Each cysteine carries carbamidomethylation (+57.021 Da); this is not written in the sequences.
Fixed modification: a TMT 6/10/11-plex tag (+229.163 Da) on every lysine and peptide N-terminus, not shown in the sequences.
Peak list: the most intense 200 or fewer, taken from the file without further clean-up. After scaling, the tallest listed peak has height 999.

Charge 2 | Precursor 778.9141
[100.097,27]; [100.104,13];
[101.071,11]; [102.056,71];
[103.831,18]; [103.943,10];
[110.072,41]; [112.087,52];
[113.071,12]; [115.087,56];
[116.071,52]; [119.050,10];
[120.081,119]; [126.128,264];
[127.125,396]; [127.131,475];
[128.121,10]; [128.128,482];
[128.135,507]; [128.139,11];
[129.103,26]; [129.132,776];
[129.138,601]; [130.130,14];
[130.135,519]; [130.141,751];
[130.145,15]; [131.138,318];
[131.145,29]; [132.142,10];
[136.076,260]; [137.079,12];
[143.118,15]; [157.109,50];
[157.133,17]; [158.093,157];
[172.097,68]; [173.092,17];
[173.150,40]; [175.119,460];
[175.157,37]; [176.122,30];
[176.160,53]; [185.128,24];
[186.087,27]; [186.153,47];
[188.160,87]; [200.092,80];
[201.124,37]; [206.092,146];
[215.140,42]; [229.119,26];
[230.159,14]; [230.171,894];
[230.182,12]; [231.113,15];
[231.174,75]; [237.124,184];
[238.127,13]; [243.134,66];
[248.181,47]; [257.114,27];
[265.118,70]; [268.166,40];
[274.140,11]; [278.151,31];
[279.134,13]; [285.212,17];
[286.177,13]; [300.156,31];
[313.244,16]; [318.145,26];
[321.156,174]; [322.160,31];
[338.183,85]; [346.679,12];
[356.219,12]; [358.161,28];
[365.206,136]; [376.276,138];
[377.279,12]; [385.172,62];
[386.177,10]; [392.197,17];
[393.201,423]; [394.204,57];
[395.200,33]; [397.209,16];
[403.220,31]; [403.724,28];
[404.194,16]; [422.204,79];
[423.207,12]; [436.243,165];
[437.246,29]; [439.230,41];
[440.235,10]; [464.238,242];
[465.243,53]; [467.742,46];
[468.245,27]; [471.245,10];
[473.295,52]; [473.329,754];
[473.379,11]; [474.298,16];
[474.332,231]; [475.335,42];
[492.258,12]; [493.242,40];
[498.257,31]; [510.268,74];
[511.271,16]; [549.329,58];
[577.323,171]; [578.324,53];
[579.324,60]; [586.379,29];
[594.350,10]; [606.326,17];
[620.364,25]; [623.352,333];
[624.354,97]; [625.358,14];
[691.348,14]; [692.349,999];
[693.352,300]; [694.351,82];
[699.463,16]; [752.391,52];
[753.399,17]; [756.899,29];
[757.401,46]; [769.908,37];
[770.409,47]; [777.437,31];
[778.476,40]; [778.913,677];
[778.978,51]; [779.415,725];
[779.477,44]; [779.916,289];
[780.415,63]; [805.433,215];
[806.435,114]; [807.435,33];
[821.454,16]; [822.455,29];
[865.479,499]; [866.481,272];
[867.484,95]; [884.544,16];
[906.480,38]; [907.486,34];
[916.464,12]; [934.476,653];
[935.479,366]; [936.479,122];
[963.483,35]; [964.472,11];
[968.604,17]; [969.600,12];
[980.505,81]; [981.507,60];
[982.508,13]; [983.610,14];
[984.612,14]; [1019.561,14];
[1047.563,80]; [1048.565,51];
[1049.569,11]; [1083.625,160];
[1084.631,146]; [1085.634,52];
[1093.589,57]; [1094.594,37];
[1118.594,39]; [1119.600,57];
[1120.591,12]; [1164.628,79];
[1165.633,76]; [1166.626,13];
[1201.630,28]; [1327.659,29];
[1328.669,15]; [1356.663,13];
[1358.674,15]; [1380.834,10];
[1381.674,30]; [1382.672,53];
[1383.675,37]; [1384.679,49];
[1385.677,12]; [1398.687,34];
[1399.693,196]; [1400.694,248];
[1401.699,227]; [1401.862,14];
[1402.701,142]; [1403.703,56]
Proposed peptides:
#1 M(diox)ALDIEIATYR [90%]
Mods: dioxidation on M1
Intensity explained: 77%
Bond coverage: 10 of 10
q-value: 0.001
Fragment ions:
| m/z | ion |
|---|---|
| 175.12 | y1 |
| 338.18 | y2 |
| 439.23 | y3 |
| 510.27 | y4 |
| 623.35 | y5 |
| 752.39 | y6 |
| 865.48 | y7 |
| 980.51 | y8 |
| 1093.59 | y9 |
| 1164.63 | y10 |
| 393.20 | b1 |
| 464.24 | b2 |
| 577.32 | b3 |
| 692.35 | b4 |
| 805.43 | b5 |
| 934.48 | b6 |
| 1047.56 | b7 |
| 1118.59 | b8 |
| 157.11 | y1-H2O |
| 158.09 | y1-NH3 |
| 321.16 | y2-NH3 |
| 422.20 | y3-NH3 |
| 492.26 | y4-H2O |
| 493.24 | y4-NH3 |
| 606.33 | y5-NH3 |
| 963.48 | y8-NH3 |
| 916.46 | b6-H2O |
| 1201.63 | b9-H2O |
| 365.21 | a1 |
| 436.24 | a2 |
| 549.33 | a3 |
| 777.44 | a5 |
| 906.48 | a6 |
| 1019.56 | a7 |
| 769.91 | parent-H2O++ |
| 778.91 | parent++ |
| 157.13 | AL-CO internal |
| 173.09 | AT internal |
| 185.13 | AL internal |
| 201.12 | LD-CO internal |
| 215.14 | IE-CO internal |
| 229.12 | LD internal |
| 237.12 | TY-CO internal |
| 243.13 | IE internal |
| 265.12 | TY internal |
| 268.17 | IAT-H2O internal |
| 286.18 | IAT internal |
| 300.16 | ALD internal |
| 356.22 | IEI internal |
| 358.16 | DIE internal |
| 471.25 | LDIE internal |
| 102.06 | imm. E |
| 112.09 | imm. R-NH3 |
| 136.08 | imm. Y |
| 230.17 | cleaved tag |
| 126.13 | reporter |
| 127.13 | reporter |
| 127.13 | reporter |
| 128.12 | reporter |
| 128.13 | reporter |
| 128.14 | reporter |
| 128.14 | reporter |
| 129.13 | reporter |
| 129.14 | reporter |
| 130.13 | reporter |
| 130.14 | reporter |
| 130.14 | reporter |
| 130.15 | reporter |
| 131.14 | reporter |
| 131.15 | reporter |
| 132.14 | reporter iso1 |
| 137.08 | imm. Y iso1 |
| 176.12 | y1 iso1 |
| 231.17 | cleaved tag iso1 |
| 238.13 | TY-CO internal iso1 |
| 322.16 | y2-NH3 iso1 |
| 394.20 | b1 iso1 |
| 423.21 | y3-NH3 iso1 |
| 437.25 | a2 iso1 |
| 440.24 | y3 iso1 |
| 465.24 | b2 iso1 |
| 511.27 | y4 iso1 |
| 578.32 | b3 iso1 |
| 624.35 | y5 iso1 |
| 625.36 | y5 iso2 |
| 693.35 | b4 iso1 |
| 694.35 | b4 iso2 |
| 753.40 | y6 iso1 |
| 770.41 | parent-H2O++ iso1 |
| 779.42 | parent++ iso1 |
| 779.92 | parent++ iso2 |
| 780.42 | parent++ iso3 |
| 806.44 | b5 iso1 |
| 807.44 | b5 iso2 |
| 866.48 | y7 iso1 |
| 867.48 | y7 iso2 |
| 907.49 | a6 iso1 |
| 935.48 | b6 iso1 |
| 936.48 | b6 iso2 |
| 981.51 | y8 iso1 |
| 982.51 | y8 iso2 |
| 1048.57 | b7 iso1 |
| 1049.57 | b7 iso2 |
| 1094.59 | y9 iso1 |
| 1165.63 | y10 iso1 |
| 1166.63 | y10 iso2 |

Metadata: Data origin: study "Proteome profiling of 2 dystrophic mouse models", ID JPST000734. The sample material stems from Mus musculus. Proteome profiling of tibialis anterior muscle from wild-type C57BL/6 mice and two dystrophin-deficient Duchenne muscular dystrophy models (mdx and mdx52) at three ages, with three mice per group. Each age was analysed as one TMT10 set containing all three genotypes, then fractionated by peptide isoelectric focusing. Conditions of this sample: strain: C57BL/6 background; material: tibialis anterior muscle; health: mixed: healthy and Duchenne muscular dystrophy models; multiplexed genotypes: wild type, mdx, mdx52 (3 mice each); fraction: IEF fraction 40. Protein digestion was performed with trypsin. Mass spectrometer: Q Exactive. Fragmentation method: HCD.